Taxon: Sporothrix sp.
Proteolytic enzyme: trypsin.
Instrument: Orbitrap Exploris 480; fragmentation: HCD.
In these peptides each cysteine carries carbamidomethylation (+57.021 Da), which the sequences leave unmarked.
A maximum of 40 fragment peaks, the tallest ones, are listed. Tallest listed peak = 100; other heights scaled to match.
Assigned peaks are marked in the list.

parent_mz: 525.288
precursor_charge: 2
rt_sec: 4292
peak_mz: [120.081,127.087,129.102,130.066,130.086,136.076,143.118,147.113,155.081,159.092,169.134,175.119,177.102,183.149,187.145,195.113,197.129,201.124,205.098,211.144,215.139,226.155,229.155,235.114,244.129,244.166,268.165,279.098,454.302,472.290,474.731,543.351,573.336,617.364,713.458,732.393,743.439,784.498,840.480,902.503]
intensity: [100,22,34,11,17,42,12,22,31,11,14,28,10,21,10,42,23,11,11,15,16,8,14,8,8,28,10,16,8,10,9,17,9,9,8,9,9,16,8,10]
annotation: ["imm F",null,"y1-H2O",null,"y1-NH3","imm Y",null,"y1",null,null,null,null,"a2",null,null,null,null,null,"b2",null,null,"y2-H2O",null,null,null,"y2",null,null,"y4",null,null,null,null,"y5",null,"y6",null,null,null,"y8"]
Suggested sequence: FGIDYPLPK, firm
Modified residues: none | Chemical formula: C52H76N10O13 | Intensity explained: 43% | Backbone bonds with an ion: 7 of 8 | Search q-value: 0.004 | Termini: one end was not made by the enzyme | Stretches of unproven order: P6-L7